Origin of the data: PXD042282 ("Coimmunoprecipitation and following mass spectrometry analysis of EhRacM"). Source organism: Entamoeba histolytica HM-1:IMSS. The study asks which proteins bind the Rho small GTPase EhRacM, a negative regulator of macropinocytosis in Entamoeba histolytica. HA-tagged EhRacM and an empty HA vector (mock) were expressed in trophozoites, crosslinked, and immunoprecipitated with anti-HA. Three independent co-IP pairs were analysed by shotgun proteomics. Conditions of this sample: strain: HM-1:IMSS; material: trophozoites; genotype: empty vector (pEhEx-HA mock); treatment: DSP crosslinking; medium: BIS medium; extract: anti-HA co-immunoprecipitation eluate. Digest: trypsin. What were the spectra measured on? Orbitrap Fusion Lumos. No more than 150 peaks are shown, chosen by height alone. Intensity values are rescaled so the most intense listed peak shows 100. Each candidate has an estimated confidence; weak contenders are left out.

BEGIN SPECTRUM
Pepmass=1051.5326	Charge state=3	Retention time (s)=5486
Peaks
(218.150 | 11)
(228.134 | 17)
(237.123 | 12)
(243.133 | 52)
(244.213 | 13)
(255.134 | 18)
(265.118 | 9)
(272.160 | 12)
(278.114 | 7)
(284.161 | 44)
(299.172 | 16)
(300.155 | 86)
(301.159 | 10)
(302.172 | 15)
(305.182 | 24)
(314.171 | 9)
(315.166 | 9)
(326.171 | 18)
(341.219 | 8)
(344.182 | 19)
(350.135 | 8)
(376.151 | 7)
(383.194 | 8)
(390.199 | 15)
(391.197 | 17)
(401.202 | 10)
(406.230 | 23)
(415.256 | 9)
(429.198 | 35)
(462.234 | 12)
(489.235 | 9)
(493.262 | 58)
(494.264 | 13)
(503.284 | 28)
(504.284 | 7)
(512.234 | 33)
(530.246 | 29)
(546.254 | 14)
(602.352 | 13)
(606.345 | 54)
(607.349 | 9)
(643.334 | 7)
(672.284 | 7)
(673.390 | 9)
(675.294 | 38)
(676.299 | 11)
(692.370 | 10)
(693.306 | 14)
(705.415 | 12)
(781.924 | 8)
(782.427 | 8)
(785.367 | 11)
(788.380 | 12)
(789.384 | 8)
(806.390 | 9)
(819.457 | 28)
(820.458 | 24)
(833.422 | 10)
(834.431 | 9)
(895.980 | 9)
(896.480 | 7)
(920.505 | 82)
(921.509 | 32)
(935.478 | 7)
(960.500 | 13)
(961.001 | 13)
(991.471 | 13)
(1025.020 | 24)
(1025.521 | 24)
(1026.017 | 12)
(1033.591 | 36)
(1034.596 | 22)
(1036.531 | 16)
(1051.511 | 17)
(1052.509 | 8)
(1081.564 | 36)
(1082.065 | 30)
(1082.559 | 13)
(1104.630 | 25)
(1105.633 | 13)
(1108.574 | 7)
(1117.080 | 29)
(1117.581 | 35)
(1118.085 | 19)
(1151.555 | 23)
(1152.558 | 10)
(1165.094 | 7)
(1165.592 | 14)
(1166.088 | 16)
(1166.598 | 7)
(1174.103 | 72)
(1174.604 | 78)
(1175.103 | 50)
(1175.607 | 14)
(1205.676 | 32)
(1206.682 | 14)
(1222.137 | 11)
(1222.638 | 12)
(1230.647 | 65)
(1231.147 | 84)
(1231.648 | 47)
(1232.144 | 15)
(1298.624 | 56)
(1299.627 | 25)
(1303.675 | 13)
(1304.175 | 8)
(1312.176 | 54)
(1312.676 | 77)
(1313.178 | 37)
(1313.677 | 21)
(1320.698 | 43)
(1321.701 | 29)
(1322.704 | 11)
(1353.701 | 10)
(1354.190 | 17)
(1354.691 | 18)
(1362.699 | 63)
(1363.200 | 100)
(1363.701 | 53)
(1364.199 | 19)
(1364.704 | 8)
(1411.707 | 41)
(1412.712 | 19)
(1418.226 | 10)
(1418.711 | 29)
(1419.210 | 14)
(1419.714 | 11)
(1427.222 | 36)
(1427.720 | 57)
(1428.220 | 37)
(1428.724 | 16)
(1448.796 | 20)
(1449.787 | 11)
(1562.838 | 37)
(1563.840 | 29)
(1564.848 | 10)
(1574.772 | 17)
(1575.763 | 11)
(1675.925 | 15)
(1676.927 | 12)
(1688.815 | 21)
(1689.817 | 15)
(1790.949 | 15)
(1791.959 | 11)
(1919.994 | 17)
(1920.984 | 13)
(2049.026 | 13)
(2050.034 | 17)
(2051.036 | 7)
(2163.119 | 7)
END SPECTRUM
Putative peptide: DALETYLNALEEDINKDTAITNVLSTSAK
How sure: very high
Chemical formula: C135H222N34O52 | Calculated monoisotopic mass: 3151.5772 Da | Precursor error: -0.4 ppm | Matched intensity: 80% | Protein's organism: Entamoeba histolytica
Interpreted peaks: y_2 at 218.150; y_3 at 305.182; y_4 at 406.230; y_5 at 493.262; y_6 at 606.345; y_7 at 705.415; y_8 at 819.457; y_9 at 920.505; y_10 at 1033.591; y_11 at 1104.630; y_12 at 1205.676; y_13 at 1320.698; y_14 at 1448.796; y_15 at 1562.838; y_15(2+) at 781.924; y_16 at 1675.925; y_17 at 1790.949; y_17(2+) at 895.980; y_18 at 1919.994; y_18(2+) at 960.500; y_19 at 2049.026; y_19(2+) at 1025.020; y_20(2+) at 1081.564; y_21(2+) at 1117.080; y_22(2+) at 1174.103; y_23(2+) at 1230.647; y_24(2+) at 1312.176; y_25(2+) at 1362.699; y_26(2+) at 1427.222; b_3 at 300.155; b_4 at 429.198; b_5 at 530.246; b_6 at 693.306; b_7 at 806.390; b_9 at 991.471; y_13-NH3 at 1303.675; y_21-NH3(2+) at 1108.574; y_22-H2O(2+) at 1165.094; y_22-NH3(2+) at 1165.592; y_23-NH3(2+) at 1222.137; y_25-H2O(2+) at 1353.701; y_26-H2O(2+) at 1418.226; y_26-NH3(2+) at 1418.711; b_5-H2O at 512.234; b_6-H2O at 675.294; b_7-H2O at 788.380; a_3 at 272.160; a_4 at 401.202; internal LN at 228.134; internal TY-CO at 237.123; internal LE at 243.133; internal TY at 265.118; internal LNA at 299.172; internal ALE at 314.171; internal TNV at 315.166; internal LET-H2O at 326.171; internal LET at 344.182; internal YLN at 391.197; internal YLNA at 462.234; b_3 M+1 at 301.159; y_5 M+1 at 494.264; y_6 M+1 at 607.349; b_6-H2O M+1 at 676.299; y_15(2+) M+1 at 782.427; b_7-H2O M+1 at 789.384; y_17(2+) M+1 at 896.480; y_9 M+1 at 921.509; y_18(2+) M+1 at 961.001; y_19(2+) M+1 at 1025.521; y_19(2+) M+2 at 1026.017; y_10 M+1 at 1034.596; y_20(2+) M+1 at 1082.065; y_20(2+) M+2 at 1082.559; y_11 M+1 at 1105.633; y_21(2+) M+1 at 1117.581; y_21(2+) M+2 at 1118.085; y_22-NH3(2+) M+1 at 1166.088; y_22-NH3(2+) M+2 at 1166.598; y_22(2+) M+1 at 1174.604; y_22(2+) M+2 at 1175.103; y_22(2+) M+3 at 1175.607; y_12 M+1 at 1206.682; y_23-NH3(2+) M+1 at 1222.638; y_23(2+) M+1 at 1231.147; y_23(2+) M+2 at 1231.648; y_23(2+) M+3 at 1232.144; y_24(2+) M+1 at 1312.676; y_24(2+) M+2 at 1313.178; y_24(2+) M+3 at 1313.677; y_13 M+1 at 1321.701; y_13 M+2 at 1322.704; y_25(2+) M+1 at 1363.200; y_25(2+) M+2 at 1363.701; y_25(2+) M+3 at 1364.199; y_26-NH3(2+) M+1 at 1419.210; y_26-NH3(2+) M+2 at 1419.714; y_26(2+) M+1 at 1427.720; y_26(2+) M+2 at 1428.220; y_26(2+) M+3 at 1428.724; y_15 M+1 at 1563.840; y_15 M+2 at 1564.848; y_16 M+1 at 1676.927; y_17 M+1 at 1791.959; y_18 M+1 at 1920.984; y_19 M+1 at 2050.034; y_19 M+2 at 2051.036
Another precursor seems to contribute: STLLNYLFDTDFAVLNEK, charge 2, m/z 1052.04; its peaks: b_3 at 302.172; y_3 at 390.199; b_4 at 415.256; y_4 at 503.284; y_5 at 602.352; y_6 at 673.390; y_7 at 820.458; y_8 at 935.478; y_9 at 1036.531; y_10 at 1151.555; y_11 at 1298.624; y_12 at 1411.707; y_13 at 1574.772; y_14 at 1688.815